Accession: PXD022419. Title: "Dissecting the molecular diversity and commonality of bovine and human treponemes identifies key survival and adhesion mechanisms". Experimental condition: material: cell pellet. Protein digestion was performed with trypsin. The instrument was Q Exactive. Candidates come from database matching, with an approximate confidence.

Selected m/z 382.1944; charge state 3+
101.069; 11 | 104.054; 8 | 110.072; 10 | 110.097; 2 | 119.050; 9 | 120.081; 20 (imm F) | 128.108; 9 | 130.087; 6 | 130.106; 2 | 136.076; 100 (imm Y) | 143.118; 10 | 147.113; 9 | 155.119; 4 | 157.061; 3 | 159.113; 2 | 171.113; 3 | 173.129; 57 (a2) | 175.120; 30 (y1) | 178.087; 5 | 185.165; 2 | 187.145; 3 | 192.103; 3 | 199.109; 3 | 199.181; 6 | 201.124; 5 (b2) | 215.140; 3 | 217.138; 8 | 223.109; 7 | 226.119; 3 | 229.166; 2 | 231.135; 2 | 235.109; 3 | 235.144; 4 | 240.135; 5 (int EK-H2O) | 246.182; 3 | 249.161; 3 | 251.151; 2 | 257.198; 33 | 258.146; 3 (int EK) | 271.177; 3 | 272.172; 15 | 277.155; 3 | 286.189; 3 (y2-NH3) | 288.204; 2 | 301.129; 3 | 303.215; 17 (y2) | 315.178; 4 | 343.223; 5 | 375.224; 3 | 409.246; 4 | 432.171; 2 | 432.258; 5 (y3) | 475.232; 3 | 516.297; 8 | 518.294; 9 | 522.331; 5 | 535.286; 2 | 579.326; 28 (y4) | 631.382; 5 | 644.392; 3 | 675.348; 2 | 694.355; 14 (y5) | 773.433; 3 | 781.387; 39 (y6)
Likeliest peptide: TVYSDFEKR
Posterior probability: 99%
Mods: none | Calculated monoisotopic mass: 1143.5560 Da | Cleavages seen: 7 of 8 | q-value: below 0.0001 | Protein: SpoIIE family protein phosphatase (FUT82_11445, A0A0B7GXX5) | Location: 348-356 | Neutral mass: 1143.561 Da | Residues the ladder does not order: T1-V2